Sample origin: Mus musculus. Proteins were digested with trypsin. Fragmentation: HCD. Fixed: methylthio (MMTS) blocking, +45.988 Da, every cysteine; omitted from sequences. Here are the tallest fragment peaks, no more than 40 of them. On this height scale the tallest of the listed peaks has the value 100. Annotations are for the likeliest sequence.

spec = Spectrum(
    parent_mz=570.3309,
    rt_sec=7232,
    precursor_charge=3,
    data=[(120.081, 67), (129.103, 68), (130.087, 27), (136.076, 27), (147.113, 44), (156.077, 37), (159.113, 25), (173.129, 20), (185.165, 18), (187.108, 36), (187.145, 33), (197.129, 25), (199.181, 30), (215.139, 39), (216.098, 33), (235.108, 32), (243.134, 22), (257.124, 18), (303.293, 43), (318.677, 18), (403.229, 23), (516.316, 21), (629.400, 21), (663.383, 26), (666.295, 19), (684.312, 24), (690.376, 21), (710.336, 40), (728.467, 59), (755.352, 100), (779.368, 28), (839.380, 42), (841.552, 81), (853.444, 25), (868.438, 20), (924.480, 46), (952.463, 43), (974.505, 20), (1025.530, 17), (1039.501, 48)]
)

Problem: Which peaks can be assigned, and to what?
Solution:
147.113  y1
187.145  y3 2+
629.400  y5
728.467  y6
841.552  y7
684.312  b6
755.352  b7
868.438  b8
129.103  y1-H2O
130.087  y1-NH3

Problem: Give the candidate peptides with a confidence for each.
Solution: SHMLTNAILVQQIIK (confidence 99%)

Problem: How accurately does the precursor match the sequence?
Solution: Calc. m/z 570.3308, error +0.2 ppm.

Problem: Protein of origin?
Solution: Testis-expressed protein 10 (Tex10, Q3URQ0), residues 874 to 888.

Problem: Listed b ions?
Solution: b6, b7 and b8.